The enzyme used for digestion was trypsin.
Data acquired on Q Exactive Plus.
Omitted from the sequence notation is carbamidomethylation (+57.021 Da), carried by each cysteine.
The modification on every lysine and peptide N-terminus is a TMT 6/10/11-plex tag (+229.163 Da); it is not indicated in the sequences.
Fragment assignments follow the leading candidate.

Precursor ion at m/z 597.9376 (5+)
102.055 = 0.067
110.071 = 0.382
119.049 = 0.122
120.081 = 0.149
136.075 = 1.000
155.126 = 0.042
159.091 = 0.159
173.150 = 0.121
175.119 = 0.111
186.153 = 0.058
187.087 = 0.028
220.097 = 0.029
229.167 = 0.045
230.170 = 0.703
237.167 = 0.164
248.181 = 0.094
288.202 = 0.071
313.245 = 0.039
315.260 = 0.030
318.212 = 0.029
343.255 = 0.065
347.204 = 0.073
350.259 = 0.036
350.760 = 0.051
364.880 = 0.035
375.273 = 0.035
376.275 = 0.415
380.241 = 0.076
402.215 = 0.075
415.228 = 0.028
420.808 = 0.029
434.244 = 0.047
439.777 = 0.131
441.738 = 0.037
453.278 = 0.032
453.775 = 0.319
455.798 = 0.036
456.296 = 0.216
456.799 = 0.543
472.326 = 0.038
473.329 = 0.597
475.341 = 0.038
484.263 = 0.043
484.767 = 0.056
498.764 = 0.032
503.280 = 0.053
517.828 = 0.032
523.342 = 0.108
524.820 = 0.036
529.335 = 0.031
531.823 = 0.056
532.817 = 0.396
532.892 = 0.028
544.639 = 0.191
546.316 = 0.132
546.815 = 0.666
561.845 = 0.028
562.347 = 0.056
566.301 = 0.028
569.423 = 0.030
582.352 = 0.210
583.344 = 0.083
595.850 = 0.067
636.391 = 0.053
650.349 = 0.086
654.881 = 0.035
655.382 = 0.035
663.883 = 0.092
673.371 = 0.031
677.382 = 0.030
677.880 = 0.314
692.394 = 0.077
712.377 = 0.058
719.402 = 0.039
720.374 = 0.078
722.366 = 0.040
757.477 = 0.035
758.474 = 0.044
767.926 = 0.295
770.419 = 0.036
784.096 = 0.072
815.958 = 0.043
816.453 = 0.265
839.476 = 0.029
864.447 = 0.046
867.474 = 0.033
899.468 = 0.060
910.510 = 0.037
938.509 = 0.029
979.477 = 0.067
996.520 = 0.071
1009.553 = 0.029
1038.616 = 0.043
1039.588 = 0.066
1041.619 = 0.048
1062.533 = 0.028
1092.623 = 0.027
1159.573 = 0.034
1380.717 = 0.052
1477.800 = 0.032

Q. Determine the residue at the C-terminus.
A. Lysine (K)

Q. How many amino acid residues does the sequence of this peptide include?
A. Residues: 17.

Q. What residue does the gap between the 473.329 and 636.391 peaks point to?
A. The interval measures 163.062 and matches tyrosine (Y), residue mass 163.063.

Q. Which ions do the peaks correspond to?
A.
mz,ion
136.075,immonium Y
230.170,whole tag
546.815,b5(2+)
473.329,y2
376.275,y1
453.775,b4(2+)
677.880,b7(2+)
767.926,y9(2+)
816.453,y10(2+)
456.296,y2-17
544.639,y10(3+)
237.167,y2(2+)
159.091,immonium W
120.081,immonium F
380.241,b3(2+)
402.215,b2
784.096,b14(3+)
102.055,immonium E
899.468,PEKGEE internal
636.391,y3
719.402,y8(2+)
770.419,PEKGE internal
655.382,y7(2+)+i
654.881,y7(2+)
867.474,PPEKGE internal
673.371,EKGE internal
938.509,y12-18(2+)
1092.623,b5

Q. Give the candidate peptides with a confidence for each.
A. GDKFWVYPPEKGEEYPK
ID confidence: high
Could also be: none

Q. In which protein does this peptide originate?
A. Hemopexin (HPX, Q3SZV7), residues 115 to 131.